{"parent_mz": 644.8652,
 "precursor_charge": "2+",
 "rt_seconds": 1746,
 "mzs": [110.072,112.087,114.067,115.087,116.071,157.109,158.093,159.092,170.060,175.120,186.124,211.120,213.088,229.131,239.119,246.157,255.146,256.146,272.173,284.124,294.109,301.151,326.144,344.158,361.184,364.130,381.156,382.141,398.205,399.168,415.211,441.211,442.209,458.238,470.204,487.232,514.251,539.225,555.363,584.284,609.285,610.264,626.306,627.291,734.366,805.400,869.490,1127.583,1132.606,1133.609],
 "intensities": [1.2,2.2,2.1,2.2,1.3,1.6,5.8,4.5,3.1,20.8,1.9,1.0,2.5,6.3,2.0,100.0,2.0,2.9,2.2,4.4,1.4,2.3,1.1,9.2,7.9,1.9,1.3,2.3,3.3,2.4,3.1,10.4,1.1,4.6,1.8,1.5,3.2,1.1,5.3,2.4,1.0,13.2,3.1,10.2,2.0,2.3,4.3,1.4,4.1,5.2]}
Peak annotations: 175.12 (y1+), 272.17 (y2+), 555.36 (y5+), 869.49 (y8+), 734.37 (b4+), 805.40 (b5+), 157.11 (y1-H2O+), 158.09 (y1-NH3+), 255.15 (y2-NH3+), 112.09 (immonium R-NH3)
Candidates: {"[+304.2071]-DAQDALVPR": "99%"}
Modified residues: a TMTpro tag on the N-terminus
Elemental formula: C49[13C]7H94N14[15N]2O18
Calculated monoisotopic mass: 1287.7108 Da
Error: +3.9 ppm
Backbone bonds with an ion: 5 of 8
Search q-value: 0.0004
Order taken from the database: A2-D4, L6-V7

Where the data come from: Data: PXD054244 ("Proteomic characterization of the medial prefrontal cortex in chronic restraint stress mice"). Organism of origin: Mus musculus. Conditions of this sample: material: medial prefrontal cortex. Enzyme: trypsin. Acquired on Orbitrap Fusion Lumos.